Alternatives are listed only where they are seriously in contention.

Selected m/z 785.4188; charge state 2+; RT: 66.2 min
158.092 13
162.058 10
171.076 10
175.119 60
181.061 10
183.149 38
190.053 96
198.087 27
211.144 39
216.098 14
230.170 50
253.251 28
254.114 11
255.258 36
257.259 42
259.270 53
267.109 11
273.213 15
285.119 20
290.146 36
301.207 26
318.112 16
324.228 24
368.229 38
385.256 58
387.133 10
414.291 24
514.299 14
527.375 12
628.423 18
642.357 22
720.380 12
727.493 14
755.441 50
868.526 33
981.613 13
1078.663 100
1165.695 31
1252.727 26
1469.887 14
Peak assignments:
175.119  y1
385.256  y3
514.299  y4
642.357  y5
755.441  y6
868.526  y7
981.613  y8
1078.663  y9
1165.695  y10
1252.727  y11
190.053  b1
318.112  b2
158.092  y1-17
368.229  y3-17
254.114  b2-64
387.133  b3-18
162.058  a1
183.149  internal PL-28
198.087  internal QS-18
211.144  internal PL
216.098  internal QS
324.228  internal PLL
Call: (+42.01)-M(+15.99)QSSPLLLQEPIR [confident]
Mods: acetylation on the N-terminus and oxidation on M1
Molecular formula: C68H116N18O22S
Mass error: -0.1 ppm
Bonds covered: 11 of 12
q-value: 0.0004
Protein: Pyruvate kinase (KIW84_064783, A0A9D5A6L6)

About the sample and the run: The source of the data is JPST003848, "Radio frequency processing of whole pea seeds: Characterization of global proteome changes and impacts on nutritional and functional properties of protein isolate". Species of origin: Lathyrus oleraceus subsp. oleraceus. The sample: material: seed protein isolate. Proteins were proteolysed with trypsin. These spectra were measured on Q Exactive.